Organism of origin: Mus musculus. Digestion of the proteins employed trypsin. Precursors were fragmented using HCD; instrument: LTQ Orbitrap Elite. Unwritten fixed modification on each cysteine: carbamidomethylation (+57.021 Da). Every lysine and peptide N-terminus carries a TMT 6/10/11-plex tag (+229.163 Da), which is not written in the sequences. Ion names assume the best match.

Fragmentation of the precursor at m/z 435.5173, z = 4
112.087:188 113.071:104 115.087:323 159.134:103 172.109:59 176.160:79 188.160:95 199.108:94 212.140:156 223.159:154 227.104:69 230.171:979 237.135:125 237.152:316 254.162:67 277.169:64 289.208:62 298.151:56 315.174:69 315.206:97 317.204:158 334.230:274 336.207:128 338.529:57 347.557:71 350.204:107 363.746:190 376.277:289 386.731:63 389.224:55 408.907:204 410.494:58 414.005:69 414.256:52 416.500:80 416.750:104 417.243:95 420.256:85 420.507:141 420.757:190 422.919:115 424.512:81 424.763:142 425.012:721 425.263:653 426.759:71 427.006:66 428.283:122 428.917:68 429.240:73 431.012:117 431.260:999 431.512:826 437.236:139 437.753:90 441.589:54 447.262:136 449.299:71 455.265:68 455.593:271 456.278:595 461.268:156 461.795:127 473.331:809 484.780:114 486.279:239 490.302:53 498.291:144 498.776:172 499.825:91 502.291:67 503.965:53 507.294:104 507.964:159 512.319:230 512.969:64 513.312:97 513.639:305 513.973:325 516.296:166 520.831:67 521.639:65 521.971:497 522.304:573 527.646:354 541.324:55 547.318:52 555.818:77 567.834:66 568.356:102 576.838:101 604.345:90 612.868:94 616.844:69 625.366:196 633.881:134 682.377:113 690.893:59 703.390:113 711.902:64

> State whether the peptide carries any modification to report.
No, nothing to report.

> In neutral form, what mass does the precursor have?
Multiplying (m/z − 1.00728) by 4 gives a neutral mass of 1738.040 Da.

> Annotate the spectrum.
parent-NH3^4 = 431.260, cleaved tag = 230.171, parent-NH3^4 13C = 431.512, y2 = 473.331, b2-NH3 = 456.278, y1 = 376.277, y7-NH3^2 = 512.319, y9-NH3^2 = 625.366, y4^2 = 363.746, imm. R-NH3 = 112.087, b7-NH3^2 = 498.776, b1 = 317.204, y9^2 = 633.881, y6-NH3^2 = 461.795, parent-H2O^4 = 431.012, b9^3 = 422.919, b4-NH3 = 682.377, b4^2 = 350.204, b7^2 = 507.294, y8-NH3^2 = 576.838, b8^2 = 555.818, b6^2 = 429.240, y7^3 = 347.557, b10^3 = 455.265, y7^2 = 520.831, b3-NH3^2 = 277.169, a1 = 289.208, b7^3 = 338.529

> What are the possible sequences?
SRPETGRPRPK (secure)

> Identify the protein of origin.
Small ribosomal subunit protein eS10 (Rps10, P63325), residues 97 to 107 (not unique: other genes encoding it, 1).